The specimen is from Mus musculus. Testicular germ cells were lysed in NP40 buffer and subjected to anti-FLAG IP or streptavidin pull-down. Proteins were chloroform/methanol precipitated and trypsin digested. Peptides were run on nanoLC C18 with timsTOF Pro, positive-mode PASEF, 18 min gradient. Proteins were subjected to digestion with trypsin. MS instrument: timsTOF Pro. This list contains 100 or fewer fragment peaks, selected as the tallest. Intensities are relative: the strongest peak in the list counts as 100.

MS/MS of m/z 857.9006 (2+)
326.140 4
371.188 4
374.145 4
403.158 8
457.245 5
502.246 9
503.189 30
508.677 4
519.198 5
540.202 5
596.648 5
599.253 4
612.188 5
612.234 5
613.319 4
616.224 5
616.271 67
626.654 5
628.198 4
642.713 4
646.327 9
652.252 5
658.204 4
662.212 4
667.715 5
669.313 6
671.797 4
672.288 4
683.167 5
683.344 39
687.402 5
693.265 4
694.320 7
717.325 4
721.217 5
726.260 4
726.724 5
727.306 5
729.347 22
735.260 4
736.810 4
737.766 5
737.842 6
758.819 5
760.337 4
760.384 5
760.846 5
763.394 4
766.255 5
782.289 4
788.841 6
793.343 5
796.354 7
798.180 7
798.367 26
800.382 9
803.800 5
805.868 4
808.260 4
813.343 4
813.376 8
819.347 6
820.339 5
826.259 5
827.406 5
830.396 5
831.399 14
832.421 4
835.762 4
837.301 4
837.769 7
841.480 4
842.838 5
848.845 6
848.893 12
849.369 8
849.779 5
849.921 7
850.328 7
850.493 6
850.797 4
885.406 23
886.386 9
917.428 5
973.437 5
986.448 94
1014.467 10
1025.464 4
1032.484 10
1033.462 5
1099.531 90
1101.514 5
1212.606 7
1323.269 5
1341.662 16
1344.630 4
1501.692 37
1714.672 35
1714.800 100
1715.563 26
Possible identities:
1) NVC[Carbamidomethyl]EILTSDPEGGPAR [99%]
Modifications: carbamidomethylation on C3; Chemical formula: C70H115N21O27S; Calculated mass: 1713.7992 Da; Explained intensity: 58%; Bond coverage: 9 of 15; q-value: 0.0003; From protein: Ropporin-1-like protein (Ropn1l, Q9EQ00); Protein's organism: Mus musculus
Assignments:
y(5): 457.245
y(7): 683.344
y(8): 798.367
y(9): 885.406
y(10): 986.448
y(11): 1099.531
y(12): 1212.606
y(13): 1341.662
y(14): 1501.692
b(3): 374.145
b(4): 503.189
b(5): 616.271
b(6): 729.347
b(7): 830.396
b(8): 917.428
b(9): 1032.484
b(5)-NH3: 599.253
b(7)-NH3: 813.376
b(9)-H2O: 1014.467
parent-H2O++: 848.893
parent: 1714.800
int(C[Carbamidomethyl]EI): 403.158